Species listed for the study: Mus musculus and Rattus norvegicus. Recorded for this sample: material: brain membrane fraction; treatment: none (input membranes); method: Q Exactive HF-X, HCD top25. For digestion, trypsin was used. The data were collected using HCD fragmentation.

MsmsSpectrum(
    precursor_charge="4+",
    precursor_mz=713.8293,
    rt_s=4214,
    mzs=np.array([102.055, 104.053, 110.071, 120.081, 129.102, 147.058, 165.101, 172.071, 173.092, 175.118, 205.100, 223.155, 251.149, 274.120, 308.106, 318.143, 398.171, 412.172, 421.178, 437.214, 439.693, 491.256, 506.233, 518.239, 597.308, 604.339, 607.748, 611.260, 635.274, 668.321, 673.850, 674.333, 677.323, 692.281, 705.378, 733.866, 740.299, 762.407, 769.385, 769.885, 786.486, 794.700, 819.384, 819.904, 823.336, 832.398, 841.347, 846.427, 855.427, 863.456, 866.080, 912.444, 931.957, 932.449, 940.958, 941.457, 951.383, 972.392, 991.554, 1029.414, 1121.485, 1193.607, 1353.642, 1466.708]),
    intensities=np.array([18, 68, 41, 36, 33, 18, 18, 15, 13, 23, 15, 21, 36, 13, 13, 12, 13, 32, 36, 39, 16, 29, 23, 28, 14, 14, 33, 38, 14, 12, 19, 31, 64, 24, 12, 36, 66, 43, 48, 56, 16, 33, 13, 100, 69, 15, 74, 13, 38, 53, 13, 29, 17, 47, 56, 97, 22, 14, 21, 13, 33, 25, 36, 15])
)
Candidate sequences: {"HLDAC[+71.0371]ETMGNATAIC[+57.0215]SDKTGTLTTNR": "medium"}
Observed mass: 2851.288 Da
Peak annotations: {"102.055": "E immonium", "104.053": "M immonium", "110.071": "H immonium", "172.071": "GN internal", "173.092": "AT internal", "175.118": "y1", "223.155": "a2", "251.149": "b2", "274.120": "IC[+57.0215] internal", "412.172": "b7-H2O(2+)", "421.178": "b7(2+)", "437.214": "b4", "491.256": "y4", "597.308": "y11(2+)", "604.339": "y5", "607.748": "b11(2+)", "611.260": "b5", "668.321": "y12-H2O(2+)", "677.323": "y12(2+)", "705.378": "y6", "733.866": "y13(2+)", "740.299": "b6", "762.407": "y7", "769.385": "y14(2+)", "769.885": "y14(2+) M+1", "819.904": "y15(2+)", "823.336": "b7-H2O", "841.347": "b7", "846.427": "y8-NH3", "855.427": "y16(2+)", "863.456": "y8", "912.444": "y17(2+)", "931.957": "y18-H2O(2+)", "932.449": "y18-NH3(2+)", "940.958": "y18(2+)", "941.457": "y18(2+) M+1", "972.392": "b8", "991.554": "y9", "1029.414": "b9", "1193.607": "y11", "1353.642": "y12", "1466.708": "y13"}